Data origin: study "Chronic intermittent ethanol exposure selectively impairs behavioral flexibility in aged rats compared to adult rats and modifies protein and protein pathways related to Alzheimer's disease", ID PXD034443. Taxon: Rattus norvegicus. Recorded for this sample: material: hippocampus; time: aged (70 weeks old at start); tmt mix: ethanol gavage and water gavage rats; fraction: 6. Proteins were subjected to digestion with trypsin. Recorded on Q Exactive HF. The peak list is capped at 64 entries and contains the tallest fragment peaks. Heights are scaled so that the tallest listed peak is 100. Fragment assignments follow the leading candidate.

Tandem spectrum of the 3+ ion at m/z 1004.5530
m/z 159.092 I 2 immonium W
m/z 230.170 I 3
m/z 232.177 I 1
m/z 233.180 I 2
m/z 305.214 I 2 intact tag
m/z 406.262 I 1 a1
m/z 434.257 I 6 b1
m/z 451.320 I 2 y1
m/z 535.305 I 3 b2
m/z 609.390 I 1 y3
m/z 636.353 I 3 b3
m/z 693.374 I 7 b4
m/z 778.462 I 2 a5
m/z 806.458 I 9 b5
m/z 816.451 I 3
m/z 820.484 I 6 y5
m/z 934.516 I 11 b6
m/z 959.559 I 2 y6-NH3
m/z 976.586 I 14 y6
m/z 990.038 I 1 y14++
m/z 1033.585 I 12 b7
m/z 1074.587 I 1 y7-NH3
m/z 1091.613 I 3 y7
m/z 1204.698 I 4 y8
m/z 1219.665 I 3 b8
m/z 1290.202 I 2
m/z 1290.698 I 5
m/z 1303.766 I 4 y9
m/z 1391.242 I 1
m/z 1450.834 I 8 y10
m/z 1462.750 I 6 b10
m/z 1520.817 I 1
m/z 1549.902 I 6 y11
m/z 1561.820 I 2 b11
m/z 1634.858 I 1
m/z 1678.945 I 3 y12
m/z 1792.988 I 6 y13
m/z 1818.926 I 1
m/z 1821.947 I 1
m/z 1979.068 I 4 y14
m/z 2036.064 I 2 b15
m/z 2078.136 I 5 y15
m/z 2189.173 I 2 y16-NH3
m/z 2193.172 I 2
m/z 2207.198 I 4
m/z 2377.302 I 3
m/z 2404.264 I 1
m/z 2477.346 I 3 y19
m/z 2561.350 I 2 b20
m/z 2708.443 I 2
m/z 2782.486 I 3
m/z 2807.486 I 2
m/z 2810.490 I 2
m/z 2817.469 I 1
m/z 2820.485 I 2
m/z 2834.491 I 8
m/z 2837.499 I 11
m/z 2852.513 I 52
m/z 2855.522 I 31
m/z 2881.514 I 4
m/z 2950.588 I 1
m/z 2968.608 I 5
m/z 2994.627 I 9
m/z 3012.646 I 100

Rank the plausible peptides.
[TMTpro]-ETTGIQVWNEVFVIDRPNGTK[TMTpro]
Probability: 99%

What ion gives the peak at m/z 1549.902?
The peak at m/z 1549.902 is y11: the last 11 residues (VFVIDRPNGTK), charge 1+.

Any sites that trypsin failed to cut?
Zero.

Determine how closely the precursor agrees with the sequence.
The calculated m/z comes out at 1004.5530, for an error of 0.0 ppm.

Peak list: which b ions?
b1, b2, b3, b4, b5, b6, b7, b8, b10, b11, b15 and b20.